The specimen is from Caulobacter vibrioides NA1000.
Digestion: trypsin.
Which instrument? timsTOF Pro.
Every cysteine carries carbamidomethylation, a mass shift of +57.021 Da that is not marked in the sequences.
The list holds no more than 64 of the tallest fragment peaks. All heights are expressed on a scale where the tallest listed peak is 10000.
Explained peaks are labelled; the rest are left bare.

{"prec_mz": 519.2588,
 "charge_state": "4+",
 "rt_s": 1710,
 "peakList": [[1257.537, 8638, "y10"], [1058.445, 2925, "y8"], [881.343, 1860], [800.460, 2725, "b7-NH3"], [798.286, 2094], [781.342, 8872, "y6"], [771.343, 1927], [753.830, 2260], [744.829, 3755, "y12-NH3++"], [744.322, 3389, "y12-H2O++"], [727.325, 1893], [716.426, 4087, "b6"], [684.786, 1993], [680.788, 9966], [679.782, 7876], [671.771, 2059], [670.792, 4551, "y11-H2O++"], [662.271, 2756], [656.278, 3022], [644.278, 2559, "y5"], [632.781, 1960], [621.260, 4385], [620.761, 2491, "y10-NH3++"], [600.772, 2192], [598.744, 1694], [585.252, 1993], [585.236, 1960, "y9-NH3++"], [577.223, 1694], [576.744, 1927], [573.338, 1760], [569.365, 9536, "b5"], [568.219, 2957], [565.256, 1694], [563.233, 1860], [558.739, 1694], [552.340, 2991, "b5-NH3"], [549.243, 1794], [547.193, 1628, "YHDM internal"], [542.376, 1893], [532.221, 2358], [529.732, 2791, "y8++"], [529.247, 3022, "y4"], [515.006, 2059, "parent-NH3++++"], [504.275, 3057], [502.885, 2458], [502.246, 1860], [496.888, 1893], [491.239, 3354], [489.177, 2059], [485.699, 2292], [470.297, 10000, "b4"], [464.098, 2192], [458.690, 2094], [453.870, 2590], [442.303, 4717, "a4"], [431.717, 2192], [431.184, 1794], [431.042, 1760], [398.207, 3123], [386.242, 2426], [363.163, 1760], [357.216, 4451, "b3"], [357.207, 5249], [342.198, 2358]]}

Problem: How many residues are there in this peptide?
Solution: The peptide is 17 residues long.

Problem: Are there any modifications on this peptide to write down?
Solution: No, none.

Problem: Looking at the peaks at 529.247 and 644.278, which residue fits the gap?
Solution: Spacing 115.031 -> aspartate (D), residue mass 115.027.

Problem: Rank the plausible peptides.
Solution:
* KLDLVFTAQNYHDMHNK - 99%

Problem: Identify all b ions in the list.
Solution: b3, b4, b5 and b6.